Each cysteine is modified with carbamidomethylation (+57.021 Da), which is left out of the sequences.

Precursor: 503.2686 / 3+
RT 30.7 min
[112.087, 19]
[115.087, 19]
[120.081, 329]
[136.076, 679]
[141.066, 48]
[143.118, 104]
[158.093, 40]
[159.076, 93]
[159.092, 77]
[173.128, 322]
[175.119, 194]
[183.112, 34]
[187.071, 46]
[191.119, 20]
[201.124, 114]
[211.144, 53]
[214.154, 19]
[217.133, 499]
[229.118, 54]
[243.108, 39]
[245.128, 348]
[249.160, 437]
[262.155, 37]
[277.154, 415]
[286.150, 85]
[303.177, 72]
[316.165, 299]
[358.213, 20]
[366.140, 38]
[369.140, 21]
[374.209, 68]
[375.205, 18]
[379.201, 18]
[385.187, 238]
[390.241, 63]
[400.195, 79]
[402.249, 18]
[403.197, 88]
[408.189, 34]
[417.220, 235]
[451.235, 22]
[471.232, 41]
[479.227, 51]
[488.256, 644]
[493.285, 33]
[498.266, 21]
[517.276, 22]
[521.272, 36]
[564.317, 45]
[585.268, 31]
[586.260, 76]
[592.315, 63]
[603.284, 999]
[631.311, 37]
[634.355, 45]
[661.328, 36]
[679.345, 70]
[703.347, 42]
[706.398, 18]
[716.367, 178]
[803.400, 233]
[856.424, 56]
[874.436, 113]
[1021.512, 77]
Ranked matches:
* YLIPFASLDANQR (near certain)
Mods: none | Calculated mass: 1506.7831 Da | Matched intensity: 86% | Protein match: Bifunctional DNA-directed RNA polymerase subunit beta-beta' (rpoBC, O25806) | Position in protein: 239-251 | Precursor neutral mass: 1506.784 Da | Residues the ladder does not order: Y1-L2
Fragment annotation:
* 112.087 = imm. R-17
* 120.081 = imm. F
* 136.076 = imm. Y
* 141.066 = AS-18 internal
* 158.093 = y1-17
* 159.076 = AS internal
* 173.128 = SL-28 internal
* 175.119 = y1
* 183.112 = SL-18 internal
* 187.071 = DA internal
* 201.124 = SL internal
* 211.144 = IP internal
* 217.133 = PF-28 internal
* 229.118 = LD internal
* 243.108 = NQ internal
* 245.128 = PF internal
* 249.160 = a2
* 277.154 = b2
* 286.150 = y2-17
* 303.177 = y2
* 316.165 = PFA internal
* 358.213 = IPF internal
* 390.241 = b3
* 400.195 = y3-17
* 403.197 = PFAS internal
* 417.220 = y3
* 471.232 = y4-17
* 488.256 = y4
* 585.268 = y5-18
* 586.260 = y5-17
* 603.284 = y5
* 631.311 = PFASLD internal
* 634.355 = b5
* 716.367 = y6
* 803.400 = y7
* 856.424 = y8-18
* 874.436 = y8
* 1021.512 = y9

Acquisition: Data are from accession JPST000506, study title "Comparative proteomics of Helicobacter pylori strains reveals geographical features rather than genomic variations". Recorded for this sample: organism: Helicobacter pylori. The peptides result from digestion with trypsin.